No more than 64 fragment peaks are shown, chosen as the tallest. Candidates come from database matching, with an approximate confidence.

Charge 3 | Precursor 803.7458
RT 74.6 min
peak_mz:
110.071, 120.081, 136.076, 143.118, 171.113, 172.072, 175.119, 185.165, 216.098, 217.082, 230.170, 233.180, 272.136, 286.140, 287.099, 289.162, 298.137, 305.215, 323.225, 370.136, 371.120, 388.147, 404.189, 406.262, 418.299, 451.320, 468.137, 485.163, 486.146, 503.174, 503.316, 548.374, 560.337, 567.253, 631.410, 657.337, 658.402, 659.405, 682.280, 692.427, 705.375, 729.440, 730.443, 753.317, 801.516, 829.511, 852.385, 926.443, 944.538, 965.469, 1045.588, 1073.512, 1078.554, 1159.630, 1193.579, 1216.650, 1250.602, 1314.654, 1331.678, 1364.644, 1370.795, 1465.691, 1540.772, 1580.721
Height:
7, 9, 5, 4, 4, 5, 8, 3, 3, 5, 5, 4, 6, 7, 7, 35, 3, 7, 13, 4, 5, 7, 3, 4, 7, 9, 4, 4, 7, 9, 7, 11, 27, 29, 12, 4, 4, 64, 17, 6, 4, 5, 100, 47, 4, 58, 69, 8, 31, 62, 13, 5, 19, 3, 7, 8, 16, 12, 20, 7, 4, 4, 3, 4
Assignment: (+304.21)-PTGVAVDTNGDIIVADYDNR
Assignment confidence: near certain, 98%
Modifications: a TMTpro tag on the N-terminus | Chemical formula: C97[13C]7H166N26[15N]2O37 | Bond coverage: 18 of 19 | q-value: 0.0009 | Protein's organism: Rattus norvegicus | Residues whose order the peaks leave open: P1-T2
What each peak is: 136.076 is Imm-Y, 143.118 is internal-VA-CO, 171.113 is internal-VA, 172.072 is internal-NG, 175.119 is y1+, 216.098 is internal-TN, 217.082 is internal-DT, 272.136 is y2-NH3+, 286.140 is internal-AVD, 287.099 is internal-NGD, 289.162 is y2+, 305.215 is cleaved tag, 388.147 is internal-DTNG, 404.189 is y3+, 503.316 is b2+, 560.337 is b3+, 567.253 is y4+, 631.410 is a4+, 659.405 is b4+, 682.280 is y5+, 730.443 is b5+, 753.317 is y6+, 801.516 is a6+, 829.511 is b6+, 852.385 is y7+, 944.538 is b7+, 965.469 is y8+, 1045.588 is b8+, 1078.554 is y9+, 1159.630 is b9+, 1193.579 is y10+, 1216.650 is b10+, 1250.602 is y11+, 1314.654 is b11-NH3+, 1331.678 is b11+, 1364.644 is y12+, 1465.691 is y13+, 1580.721 is y14+

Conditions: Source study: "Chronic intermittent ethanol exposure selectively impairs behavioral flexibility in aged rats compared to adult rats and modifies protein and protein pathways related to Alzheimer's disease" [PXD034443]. Organism(s): Rattus norvegicus. Conditions of this sample: material: hippocampus; time: aged (70 weeks old at start); tmt mix: ethanol gavage and water gavage rats; fraction: 14. Protease used: trypsin. The instrument in this experiment was Q Exactive HF.